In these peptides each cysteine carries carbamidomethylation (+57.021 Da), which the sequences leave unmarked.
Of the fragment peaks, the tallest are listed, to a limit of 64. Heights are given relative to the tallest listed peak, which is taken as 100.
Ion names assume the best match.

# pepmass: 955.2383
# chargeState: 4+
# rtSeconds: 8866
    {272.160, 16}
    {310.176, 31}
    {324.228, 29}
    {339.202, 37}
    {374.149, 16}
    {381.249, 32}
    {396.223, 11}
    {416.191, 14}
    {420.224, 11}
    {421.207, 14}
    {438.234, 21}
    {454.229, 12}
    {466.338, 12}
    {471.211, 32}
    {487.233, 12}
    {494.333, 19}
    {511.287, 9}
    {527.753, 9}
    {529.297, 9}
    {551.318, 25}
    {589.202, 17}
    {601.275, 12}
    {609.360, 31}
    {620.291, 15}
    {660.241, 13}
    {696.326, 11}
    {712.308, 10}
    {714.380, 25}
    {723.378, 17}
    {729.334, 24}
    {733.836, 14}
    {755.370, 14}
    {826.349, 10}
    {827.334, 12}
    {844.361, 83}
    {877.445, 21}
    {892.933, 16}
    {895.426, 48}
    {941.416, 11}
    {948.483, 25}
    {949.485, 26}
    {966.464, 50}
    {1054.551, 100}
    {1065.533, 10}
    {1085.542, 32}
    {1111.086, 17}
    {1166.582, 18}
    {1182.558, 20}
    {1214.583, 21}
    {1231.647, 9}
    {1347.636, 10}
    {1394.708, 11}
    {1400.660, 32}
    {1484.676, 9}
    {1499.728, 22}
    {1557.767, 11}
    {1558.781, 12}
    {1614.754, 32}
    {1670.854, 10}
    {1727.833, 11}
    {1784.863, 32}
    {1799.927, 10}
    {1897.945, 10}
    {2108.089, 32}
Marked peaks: 310.18 y2, 438.23 y3, 551.32 y4, 714.38 y5, 877.45 y6, 948.48 y7, 1085.54 y8, 1214.58 y9, 1400.66 y10, 1499.73 y11, 1614.75 y12, 1727.83 y13, 1784.86 y14, 892.93 y14^2, 1897.95 y15, 949.49 y15^2, 2108.09 y17, 1054.55 y17^2, 1111.09 y18^2, 416.19 b4, 487.23 b5, 601.28 b6, 729.33 b7, 844.36 b8, 941.42 b9, 1182.56 b11, 1484.68 b15, 420.22 y3-H2O, 421.21 y3-NH3, 712.31 b7-NH3, 826.35 b8-H2O, 827.33 b8-NH3, 272.16 int TGL, 324.23 int LIP, 339.20 int PLQ, 374.15 int AACA, 381.25 int GLIP, 396.22 int PLQG, 454.23 int QDPL, 494.33 int PLLGI, 609.36 int PLLGID
Proposed peptide: IAACANQDPLQGSTGLIPLLGIDVWEHAYYLQYK [0.99]
Chemical formula: C175H265N43O51S
Monoisotopic mass: 3816.9185 Da
Precursor mass error: +1.5 ppm
Measured neutral mass: 3816.924 Da
Residues whose order the peaks leave open: I1-C4, L10-Q11, G12-G15, P18-L19, Y33-K34

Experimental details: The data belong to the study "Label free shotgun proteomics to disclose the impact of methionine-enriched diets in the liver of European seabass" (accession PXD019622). Source species: Dicentrarchus labrax. Sample details: material: liver; time: 85 days of feeding. The digesting enzyme was trypsin. MS instrument: Q Exactive.